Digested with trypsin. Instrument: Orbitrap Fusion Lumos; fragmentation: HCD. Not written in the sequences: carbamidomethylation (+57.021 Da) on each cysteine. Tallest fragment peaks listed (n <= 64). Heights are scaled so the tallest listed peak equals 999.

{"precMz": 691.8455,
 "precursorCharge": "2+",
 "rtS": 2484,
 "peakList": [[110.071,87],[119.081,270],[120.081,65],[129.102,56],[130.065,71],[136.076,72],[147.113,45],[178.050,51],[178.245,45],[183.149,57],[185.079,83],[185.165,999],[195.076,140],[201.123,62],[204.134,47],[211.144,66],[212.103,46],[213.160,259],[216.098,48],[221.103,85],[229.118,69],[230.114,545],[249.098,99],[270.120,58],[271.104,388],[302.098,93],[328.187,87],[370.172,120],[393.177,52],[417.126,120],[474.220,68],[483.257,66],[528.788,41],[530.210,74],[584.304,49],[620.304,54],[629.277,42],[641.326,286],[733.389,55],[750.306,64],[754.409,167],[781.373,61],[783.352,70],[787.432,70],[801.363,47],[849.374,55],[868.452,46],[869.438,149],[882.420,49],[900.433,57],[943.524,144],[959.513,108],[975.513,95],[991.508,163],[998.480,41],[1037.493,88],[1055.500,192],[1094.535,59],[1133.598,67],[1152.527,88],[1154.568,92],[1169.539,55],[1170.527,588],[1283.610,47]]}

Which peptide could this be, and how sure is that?
VIDGEDIGTLVHN[Deamidated]
Probability correct: 0.99
Alternatives: -

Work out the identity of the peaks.
imm(H) 110.071; a2 185.165; int ID-CO 201.123; b2 213.160; int ID 229.118; y2 271.104; int DGE 302.098; b3 328.187; y3 370.172; int DGED 417.126; y4 483.257; y5 584.304; b6 629.277; y6 641.326; y7 754.409; b8-H2O 781.373; y8 869.438; b9-H2O 882.420; b9 900.433; y9 998.480; y10-H2O 1037.493; y10 1055.500; y11-H2O 1152.527; y11 1170.527; y12 1283.610

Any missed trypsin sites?
No site was missed.

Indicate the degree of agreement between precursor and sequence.
Theoretical m/z 691.8435; mass error +2.8 ppm.